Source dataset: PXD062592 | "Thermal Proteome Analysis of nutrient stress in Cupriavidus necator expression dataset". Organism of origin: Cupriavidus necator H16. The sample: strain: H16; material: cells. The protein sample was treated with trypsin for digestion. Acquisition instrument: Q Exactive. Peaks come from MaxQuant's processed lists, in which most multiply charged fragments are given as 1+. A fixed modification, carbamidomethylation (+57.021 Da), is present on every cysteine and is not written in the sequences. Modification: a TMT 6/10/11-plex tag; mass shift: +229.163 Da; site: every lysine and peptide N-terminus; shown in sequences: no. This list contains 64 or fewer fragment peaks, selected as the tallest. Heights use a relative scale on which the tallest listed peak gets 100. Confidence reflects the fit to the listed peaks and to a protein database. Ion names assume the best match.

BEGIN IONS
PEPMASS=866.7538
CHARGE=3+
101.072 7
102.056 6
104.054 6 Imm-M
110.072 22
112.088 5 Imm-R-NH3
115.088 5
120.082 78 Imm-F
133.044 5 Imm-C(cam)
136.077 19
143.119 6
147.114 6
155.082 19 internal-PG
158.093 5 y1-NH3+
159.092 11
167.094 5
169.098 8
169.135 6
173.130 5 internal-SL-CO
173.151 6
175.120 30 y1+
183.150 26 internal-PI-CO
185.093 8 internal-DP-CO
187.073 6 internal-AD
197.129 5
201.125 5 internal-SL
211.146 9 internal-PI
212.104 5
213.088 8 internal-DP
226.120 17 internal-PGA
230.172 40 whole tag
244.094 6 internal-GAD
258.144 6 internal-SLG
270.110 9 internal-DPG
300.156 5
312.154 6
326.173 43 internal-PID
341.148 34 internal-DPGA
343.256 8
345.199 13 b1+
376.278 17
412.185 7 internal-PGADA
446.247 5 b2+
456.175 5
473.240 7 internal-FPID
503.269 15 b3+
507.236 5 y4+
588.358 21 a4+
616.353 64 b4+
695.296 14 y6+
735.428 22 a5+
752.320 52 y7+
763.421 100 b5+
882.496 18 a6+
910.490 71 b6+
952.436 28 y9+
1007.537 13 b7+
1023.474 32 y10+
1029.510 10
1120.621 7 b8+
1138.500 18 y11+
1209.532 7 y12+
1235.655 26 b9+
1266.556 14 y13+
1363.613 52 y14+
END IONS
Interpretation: DTGLFFPIDPGADASLGGMCATR, probability 0.99
Chemical formula: C110[13C]4H177N28[15N]O36S2 | Precursor error: -2.4 ppm | Intensity explained: 85% | Bond coverage: 18 of 22 | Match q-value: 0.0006 | Protein match: D-lactate dehydrogenase (cytochrome) (dld, Q0K755)